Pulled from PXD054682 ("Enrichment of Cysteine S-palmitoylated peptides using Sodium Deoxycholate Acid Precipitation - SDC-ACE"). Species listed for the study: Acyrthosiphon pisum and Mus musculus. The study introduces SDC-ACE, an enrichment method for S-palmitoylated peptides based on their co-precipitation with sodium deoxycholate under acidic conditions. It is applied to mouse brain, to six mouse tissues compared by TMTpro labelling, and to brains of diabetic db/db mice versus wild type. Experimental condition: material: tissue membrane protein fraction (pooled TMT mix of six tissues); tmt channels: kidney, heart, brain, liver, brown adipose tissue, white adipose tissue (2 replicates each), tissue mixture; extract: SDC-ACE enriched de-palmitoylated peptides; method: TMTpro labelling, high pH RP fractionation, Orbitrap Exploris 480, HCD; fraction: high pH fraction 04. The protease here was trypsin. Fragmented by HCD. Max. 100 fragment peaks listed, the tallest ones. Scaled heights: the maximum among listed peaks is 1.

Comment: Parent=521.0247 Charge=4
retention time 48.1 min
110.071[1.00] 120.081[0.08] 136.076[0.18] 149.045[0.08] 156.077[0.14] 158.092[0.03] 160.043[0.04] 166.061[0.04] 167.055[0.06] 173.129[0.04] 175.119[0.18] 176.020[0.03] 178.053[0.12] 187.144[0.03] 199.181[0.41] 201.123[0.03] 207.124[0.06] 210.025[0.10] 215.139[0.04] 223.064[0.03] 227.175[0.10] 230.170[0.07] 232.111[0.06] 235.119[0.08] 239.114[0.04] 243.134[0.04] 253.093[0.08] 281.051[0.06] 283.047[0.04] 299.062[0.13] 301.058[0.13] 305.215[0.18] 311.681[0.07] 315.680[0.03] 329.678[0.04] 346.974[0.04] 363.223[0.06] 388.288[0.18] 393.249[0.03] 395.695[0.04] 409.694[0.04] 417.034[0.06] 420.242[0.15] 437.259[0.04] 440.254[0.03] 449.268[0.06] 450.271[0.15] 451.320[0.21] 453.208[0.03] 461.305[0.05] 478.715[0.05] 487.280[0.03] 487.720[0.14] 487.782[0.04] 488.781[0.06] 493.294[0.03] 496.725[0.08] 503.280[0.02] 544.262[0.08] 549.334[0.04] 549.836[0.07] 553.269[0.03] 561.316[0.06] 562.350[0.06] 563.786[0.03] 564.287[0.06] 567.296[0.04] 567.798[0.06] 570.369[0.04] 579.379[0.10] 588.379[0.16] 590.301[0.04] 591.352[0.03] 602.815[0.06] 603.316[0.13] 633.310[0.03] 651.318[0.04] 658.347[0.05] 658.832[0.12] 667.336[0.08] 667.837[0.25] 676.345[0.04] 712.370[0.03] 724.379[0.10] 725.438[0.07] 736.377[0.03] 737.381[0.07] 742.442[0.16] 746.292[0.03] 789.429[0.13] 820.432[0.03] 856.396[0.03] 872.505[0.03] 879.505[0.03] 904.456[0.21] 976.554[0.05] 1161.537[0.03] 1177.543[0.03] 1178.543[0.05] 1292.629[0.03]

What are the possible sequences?
(+304.21)-N(+0.98)THC(+57.02)SSLPHYQK(+304.21) [0.99]

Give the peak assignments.
Imm-H 110.071
Imm-Y 136.076
tag ion 305.215
b3++ 329.678
b4++ 409.694
b1+ 420.242
y4++ 440.254
y1+ 451.320
b5++ 453.208
b6-H2O++ 487.720
y5++ 488.781
a2+ 493.294
b6++ 496.725
b2-H2O+ 503.280
b11+++ 544.262
b7++ 553.269
y2-NH3+ 562.350
y2+ 579.379
b3+ 658.347
y9++ 712.370
y3+ 742.442
y4+ 879.505
y5+ 976.554

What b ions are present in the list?
b1, b3, b4, b5, b6, b7 and b11.